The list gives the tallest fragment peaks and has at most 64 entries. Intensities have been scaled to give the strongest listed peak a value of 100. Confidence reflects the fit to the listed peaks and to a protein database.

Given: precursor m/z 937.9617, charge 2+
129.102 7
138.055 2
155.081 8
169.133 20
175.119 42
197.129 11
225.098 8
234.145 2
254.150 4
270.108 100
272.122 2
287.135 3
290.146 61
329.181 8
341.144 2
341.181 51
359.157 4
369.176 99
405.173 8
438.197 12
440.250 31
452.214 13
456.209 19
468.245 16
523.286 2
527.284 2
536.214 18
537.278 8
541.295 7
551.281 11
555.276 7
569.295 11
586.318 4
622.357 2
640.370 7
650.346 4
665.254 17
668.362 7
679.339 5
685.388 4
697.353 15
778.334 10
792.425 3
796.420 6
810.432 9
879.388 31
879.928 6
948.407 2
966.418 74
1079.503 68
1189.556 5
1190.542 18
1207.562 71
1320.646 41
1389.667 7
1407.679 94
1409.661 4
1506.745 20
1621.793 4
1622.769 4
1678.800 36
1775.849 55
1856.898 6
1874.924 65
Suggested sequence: VPGDVSLQLSTLEMDDR
Estimated confidence: 99%
Modifications: none
Chemical formula: C78H131N21O30S
Mass error: -0.2 ppm
Bonds covered: 16 of 16
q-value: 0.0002
Taxon: Homo sapiens
Interpreted peaks:
m/z 175.119: y1 +R
m/z 290.146: y2 +D
m/z 405.173: y3 +D
m/z 536.214: y4 +M
m/z 665.254: y5 +E
m/z 778.334: y6 +L
m/z 879.388: y7 +T
m/z 966.418: y8 +S
m/z 1079.503: y9 +L
m/z 1207.562: y10 +Q
m/z 1320.646: y11 +L
m/z 1407.679: y12 +S
m/z 1506.745: y13 +V
m/z 1678.800: y15 +GD
m/z 1775.849: y16 +P
m/z 197.129: b2 +VP
m/z 254.150: b3 +G
m/z 369.176: b4 +D
m/z 468.245: b5 +V
m/z 555.276: b6 +S
m/z 668.362: b7 +L
m/z 796.420: b8 +Q
m/z 948.407: y8-H2O
m/z 1189.556: y10-H2O
m/z 1190.542: y10-NH3
m/z 1389.667: y12-H2O
m/z 650.346: b7-H2O
m/z 169.133: a2
m/z 341.181: a4
m/z 440.250: a5
m/z 527.284: a6
m/z 640.370: a7
m/z 1874.924: prec
m/z 155.081: int(PG)
m/z 270.108: int(PGD)
m/z 272.122: int(GDV)
m/z 329.181: int(SLQ)
m/z 359.157: int(GDVS)
m/z 456.209: int(PGDVS)
m/z 569.295: int(PGDVSL)

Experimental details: Sample: Homo sapiens. Conditions of this sample: material: cerebrospinal fluid. The protein sample was treated with trypsin for digestion. Tandem mass spectra were obtained on Q Exactive. Multiply charged fragments may be listed at their singly charged m/z, since the data were charge-deconvoluted.